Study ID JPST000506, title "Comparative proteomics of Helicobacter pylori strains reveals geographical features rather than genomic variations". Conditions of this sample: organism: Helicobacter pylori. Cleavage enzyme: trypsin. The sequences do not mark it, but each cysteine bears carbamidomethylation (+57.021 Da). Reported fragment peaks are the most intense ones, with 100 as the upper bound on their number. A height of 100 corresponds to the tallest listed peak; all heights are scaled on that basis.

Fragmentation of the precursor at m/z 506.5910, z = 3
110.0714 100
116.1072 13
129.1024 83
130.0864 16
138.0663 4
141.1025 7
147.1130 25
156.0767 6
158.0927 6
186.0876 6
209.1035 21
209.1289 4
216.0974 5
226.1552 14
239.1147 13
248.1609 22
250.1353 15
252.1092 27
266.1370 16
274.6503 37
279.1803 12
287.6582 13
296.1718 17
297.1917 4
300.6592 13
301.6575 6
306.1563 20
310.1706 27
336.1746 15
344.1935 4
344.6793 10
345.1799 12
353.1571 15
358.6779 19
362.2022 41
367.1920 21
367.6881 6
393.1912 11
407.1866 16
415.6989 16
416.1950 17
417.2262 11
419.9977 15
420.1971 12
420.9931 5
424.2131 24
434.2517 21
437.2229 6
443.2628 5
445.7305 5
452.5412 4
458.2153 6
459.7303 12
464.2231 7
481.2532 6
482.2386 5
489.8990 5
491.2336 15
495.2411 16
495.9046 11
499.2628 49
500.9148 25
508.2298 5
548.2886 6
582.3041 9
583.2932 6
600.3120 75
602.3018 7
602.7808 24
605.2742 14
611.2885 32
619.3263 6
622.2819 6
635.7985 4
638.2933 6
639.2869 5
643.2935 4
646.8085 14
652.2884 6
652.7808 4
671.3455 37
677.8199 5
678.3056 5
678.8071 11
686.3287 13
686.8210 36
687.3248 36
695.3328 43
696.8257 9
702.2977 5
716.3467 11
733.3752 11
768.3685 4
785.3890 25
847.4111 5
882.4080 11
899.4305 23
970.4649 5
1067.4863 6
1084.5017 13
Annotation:
- y1 +K, 147.1130
- y2 +T, 248.1609
- y3 +N, 362.2022
- y4 +H, 499.2628
- y4 2+, 250.1353
- y5 +T, 600.3120
- y5 2+, 300.6592
- y6 +A, 671.3455
- y6 2+, 336.1746
- y7 +N, 785.3890
- y7 2+, 393.1912
- y8 +N, 899.4305
- y9 +A, 970.4649
- y10 +N, 1084.5017
- y11 2+ +H, 611.2885
- y12 2+ +A, 646.8085
- y13 2+ +P, 695.3328
- b2 +KP, 226.1552
- b3 +A, 297.1917
- b4 +H, 434.2517
- b5 +N, 548.2886
- b5 2+, 274.6503
- b6 +A, 619.3263
- b6 2+, 310.1706
- b7 +N, 733.3752
- b7 2+, 367.1920
- b8 +N, 847.4111
- b8 2+, 424.2131
- b9 2+ +A, 459.7303
- b12 2+ +THN, 635.7985
- b13 2+ +T, 686.3287
- y1-H2O, 129.1024
- y1-NH3, 130.0864
- y3-H2O, 344.1935
- y3-NH3, 345.1799
- y4-H2O, 481.2532
- y4-NH3, 482.2386
- y5-H2O, 582.3041
- y5-NH3, 583.2932
- y7-NH3, 768.3685
- y8-NH3, 882.4080
- y10-NH3, 1067.4863
- y11-NH3 2+, 602.7808
- y12-NH3 2+, 638.2933
- y13-NH3 2+, 686.8210
- b2-NH3, 209.1289
- b3-H2O, 279.1803
- b4-NH3, 417.2262
- b5-NH3 2+, 266.1370
- b6-NH3, 602.3018
- b6-NH3 2+, 301.6575
- b7-NH3, 716.3467
- b7-NH3 2+, 358.6779
- b8-NH3 2+, 415.6989
- b13-NH3 2+, 677.8199
- precursor-NH3 3+, 500.9148
- internal NA-CO, 158.0927
- internal NA, 186.0876
- internal AH, 209.1035
- internal NT, 216.0974
- internal TH, 239.1147
- internal HN, 252.1092
- internal PAH, 306.1563
- internal THN, 353.1571
- internal PAHN, 420.1971
- internal PAHNA, 491.2336
- internal PAHNAN, 605.2742
- immonium H, 110.0714
- y13-NH3 2+ isotope, 687.3248
Ranking:
1. KPAHNANNATHNTK (prob. 0.99)
Modified residues: none | Calculated mass: 1516.7495 Da | Mass error: +1.1 ppm | Bonds covered: 13 of 13 | From protein: Putative peptidyl-prolyl cis-trans isomerase HP_0175 (HP_0175, P56112) | Organism: Helicobacter pylori | Neutral mass: 1516.751 Da | Cleavage: one end was not made by the enzyme | Order not fixed by the main ion series: none